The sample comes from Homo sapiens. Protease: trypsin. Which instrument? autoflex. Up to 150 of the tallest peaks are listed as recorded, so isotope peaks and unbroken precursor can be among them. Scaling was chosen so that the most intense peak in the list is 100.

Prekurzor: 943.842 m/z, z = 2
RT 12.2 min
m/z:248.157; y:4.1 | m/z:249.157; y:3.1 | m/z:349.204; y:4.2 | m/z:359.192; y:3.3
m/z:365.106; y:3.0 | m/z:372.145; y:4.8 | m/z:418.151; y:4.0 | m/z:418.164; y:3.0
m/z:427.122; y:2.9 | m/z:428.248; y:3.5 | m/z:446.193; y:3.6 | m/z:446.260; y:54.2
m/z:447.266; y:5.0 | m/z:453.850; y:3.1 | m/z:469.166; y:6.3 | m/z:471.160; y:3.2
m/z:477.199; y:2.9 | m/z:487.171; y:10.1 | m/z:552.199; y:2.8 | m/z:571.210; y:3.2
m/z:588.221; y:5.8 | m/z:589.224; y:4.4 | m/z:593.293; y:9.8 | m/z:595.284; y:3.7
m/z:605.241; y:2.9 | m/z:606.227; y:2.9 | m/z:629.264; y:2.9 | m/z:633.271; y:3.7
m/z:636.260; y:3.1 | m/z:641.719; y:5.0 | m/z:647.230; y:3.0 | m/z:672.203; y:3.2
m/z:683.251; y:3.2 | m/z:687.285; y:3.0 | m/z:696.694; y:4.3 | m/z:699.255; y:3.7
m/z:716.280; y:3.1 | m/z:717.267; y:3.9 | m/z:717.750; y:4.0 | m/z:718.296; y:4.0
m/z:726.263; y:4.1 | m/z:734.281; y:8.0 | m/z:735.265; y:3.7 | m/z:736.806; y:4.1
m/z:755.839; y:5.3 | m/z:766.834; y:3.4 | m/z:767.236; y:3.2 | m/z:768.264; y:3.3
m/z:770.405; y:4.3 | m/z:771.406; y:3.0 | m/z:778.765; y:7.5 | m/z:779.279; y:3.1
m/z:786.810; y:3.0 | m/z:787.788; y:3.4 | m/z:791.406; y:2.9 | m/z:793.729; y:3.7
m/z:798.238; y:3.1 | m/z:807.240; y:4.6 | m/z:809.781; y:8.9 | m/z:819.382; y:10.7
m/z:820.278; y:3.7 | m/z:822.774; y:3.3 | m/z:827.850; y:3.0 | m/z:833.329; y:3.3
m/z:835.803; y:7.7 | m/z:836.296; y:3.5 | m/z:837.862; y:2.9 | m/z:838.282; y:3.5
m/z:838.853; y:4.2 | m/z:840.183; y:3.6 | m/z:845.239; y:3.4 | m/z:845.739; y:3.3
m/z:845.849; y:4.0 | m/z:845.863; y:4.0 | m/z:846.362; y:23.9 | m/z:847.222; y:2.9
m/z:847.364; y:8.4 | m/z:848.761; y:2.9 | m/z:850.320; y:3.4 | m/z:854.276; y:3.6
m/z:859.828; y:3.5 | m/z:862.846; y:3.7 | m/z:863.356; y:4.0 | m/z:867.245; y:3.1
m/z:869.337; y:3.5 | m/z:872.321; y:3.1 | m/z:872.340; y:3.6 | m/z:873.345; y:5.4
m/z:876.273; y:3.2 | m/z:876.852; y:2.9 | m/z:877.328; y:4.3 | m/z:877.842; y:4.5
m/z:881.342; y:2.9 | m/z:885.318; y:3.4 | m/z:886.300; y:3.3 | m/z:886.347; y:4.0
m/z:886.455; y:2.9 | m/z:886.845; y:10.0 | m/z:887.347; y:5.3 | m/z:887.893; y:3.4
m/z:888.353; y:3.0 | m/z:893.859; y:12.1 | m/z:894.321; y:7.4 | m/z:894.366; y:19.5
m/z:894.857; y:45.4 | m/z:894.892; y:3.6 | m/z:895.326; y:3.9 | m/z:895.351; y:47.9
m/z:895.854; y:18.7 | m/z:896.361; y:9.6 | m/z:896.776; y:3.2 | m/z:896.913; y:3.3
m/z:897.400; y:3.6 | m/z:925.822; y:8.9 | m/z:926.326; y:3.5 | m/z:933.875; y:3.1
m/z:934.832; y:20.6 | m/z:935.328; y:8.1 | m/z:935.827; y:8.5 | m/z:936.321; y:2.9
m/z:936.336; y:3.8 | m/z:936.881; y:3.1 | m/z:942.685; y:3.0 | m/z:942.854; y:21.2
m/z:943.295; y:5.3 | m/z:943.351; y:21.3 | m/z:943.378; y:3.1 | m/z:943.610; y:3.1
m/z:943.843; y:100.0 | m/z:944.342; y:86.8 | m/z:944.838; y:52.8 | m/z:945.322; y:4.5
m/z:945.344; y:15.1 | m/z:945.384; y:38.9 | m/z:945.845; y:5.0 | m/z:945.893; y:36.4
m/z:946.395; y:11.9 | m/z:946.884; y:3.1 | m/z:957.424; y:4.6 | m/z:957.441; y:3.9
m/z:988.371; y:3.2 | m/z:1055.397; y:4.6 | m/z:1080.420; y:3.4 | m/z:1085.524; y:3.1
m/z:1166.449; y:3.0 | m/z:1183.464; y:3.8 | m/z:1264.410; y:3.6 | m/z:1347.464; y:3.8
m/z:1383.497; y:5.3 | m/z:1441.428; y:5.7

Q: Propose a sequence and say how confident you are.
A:
#1 SENSSTQS[Phospho]S[Phospho]PEM[Oxidation]PTTK | 0.98

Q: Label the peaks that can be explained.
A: {"248.16": "y_2", "349.20": "y_3", "418.15": "b_4", "428.25": "y_4-H2O", "446.26": "y_4", "447.27": "y_4 13C", "487.17": "b_5-H2O", "588.22": "b_6-H2O", "589.22": "b_6-H2O 13C", "593.29": "y_5", "606.23": "b_6", "683.25": "y_11-NH3(2+)", "716.28": "b_7-H2O", "717.27": "b_7-NH3", "726.26": "y_12-H2O(2+)", "734.28": "b_7", "735.27": "y_12(2+)", "778.77": "y_13(2+)", "786.81": "y_14-H3PO4(2+)", "819.38": "y_7", "835.80": "y_14(2+)", "894.86": "precursor-H3PO4(2+)", "895.35": "precursor-H3PO4(2+) 13C", "895.85": "precursor-H3PO4(2+) 13C2", "896.36": "precursor-H3PO4(2+) 13C3", "934.83": "precursor-H2O(2+)", "935.33": "precursor-H2O(2+) 13C", "935.83": "precursor-H2O(2+) 13C2", "936.32": "precursor-H2O(2+) 13C3", "936.34": "precursor-H2O(2+) 13C3", "1055.40": "y_9-H3PO4", "1183.46": "y_10-H3PO4", "1264.41": "y_10-NH3", "1441.43": "b_12"}